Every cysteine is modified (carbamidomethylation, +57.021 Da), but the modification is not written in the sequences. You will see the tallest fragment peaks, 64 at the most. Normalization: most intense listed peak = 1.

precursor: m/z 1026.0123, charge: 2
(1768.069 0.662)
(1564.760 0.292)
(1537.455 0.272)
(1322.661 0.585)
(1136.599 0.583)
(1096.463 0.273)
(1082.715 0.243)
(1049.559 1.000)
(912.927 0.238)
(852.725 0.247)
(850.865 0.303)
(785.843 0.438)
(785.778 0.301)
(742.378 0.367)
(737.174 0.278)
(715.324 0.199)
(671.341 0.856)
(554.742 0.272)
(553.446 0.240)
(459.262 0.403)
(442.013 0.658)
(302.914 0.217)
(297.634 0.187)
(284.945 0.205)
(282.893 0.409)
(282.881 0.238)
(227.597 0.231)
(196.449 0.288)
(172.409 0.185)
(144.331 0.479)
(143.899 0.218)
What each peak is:
y(10)	1049.559
y(6)	671.341
y(13)	1322.661
y(11)	1136.599
y(4)	459.262
y(7)	742.378
y(15)	1564.760
Call: GTAVSANQGESPPLAPDVANR (good)
Molecular formula: C85H139N27O32
Monoisotopic mass: 2050.0079 Da
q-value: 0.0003
Protein match: Spermatosis associated 20 (SPATA20, A0A671Y9M6)
Taxon: Sparus aurata
Precursor neutral mass: 2050.010 Da

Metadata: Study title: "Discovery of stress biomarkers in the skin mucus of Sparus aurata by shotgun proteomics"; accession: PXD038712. The sample material stems from Sparus aurata. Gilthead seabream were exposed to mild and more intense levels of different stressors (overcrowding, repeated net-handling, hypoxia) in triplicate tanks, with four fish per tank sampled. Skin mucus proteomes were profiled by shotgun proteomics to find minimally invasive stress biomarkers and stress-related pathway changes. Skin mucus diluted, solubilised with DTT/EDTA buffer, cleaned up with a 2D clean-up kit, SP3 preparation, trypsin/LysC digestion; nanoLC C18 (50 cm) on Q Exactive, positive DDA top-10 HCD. Conditions of this sample: material: skin mucus; treatment: repeated net-handling. Proteins were cut into peptides with trypsin. Acquisition was done on Q Exactive.